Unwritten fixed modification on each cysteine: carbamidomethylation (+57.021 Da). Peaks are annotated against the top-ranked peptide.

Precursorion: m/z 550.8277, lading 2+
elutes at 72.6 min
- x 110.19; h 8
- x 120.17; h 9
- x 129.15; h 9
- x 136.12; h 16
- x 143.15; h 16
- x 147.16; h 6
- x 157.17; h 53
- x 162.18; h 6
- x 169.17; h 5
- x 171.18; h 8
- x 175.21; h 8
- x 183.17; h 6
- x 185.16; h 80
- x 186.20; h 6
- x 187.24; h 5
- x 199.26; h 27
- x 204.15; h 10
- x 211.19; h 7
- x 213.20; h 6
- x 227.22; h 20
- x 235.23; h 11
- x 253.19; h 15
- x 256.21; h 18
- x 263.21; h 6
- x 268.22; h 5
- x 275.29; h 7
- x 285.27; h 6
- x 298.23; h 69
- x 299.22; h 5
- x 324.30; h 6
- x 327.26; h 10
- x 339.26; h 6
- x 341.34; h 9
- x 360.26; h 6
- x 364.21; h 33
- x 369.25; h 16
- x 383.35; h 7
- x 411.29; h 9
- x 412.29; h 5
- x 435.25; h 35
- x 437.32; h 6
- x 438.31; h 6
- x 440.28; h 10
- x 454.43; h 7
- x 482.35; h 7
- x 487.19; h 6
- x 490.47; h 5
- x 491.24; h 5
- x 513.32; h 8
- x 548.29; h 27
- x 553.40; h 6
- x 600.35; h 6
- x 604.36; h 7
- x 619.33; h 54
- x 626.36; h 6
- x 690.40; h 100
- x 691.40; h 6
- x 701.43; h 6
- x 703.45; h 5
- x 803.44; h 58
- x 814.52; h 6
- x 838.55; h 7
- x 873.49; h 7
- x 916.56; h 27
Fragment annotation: 147.16 = y1 +K; 204.15 = y2 +G; 364.21 = y3 +C; 435.25 = y4 +A; 548.29 = y5 +L; 619.33 = y6 +A; 690.40 = y7 +A; 803.44 = y8 +L; 916.56 = y9 +L; 185.16 = b2 +AL; 298.23 = b3 +L; 411.29 = b4 +L; 482.35 = b5 +A; 553.40 = b6 +A; 129.15 = y1-H2O; 157.17 = a2; 383.35 = a4; 691.40 = y7 M+1
Ranking:
#1 ALLLAALACGK, 0.99
Elemental formula: C49H89N13O13S; Monoisotopic mass: 1099.6424 Da; Precursor mass error: -1.4 ppm; Bonds covered: 9 of 10

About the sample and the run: Species: Salmonella phage SPN3US. The study asks whether mass spectrometry can characterise the proteome of the giant Salmonella phage SPN3US during liquid infection of Salmonella Typhimurium. Cultures were infected with phage or mock-infected with buffer and sampled at several time points after infection. Whole-cell proteins were separated by SDS-PAGE and each lane was cut into slices for LC-MS/MS. Proteolysis was carried out with trypsin. Spectra were acquired on Orbitrap Fusion Lumos. Low-resolution MS/MS; allow 0.5 m/z on fragment masses.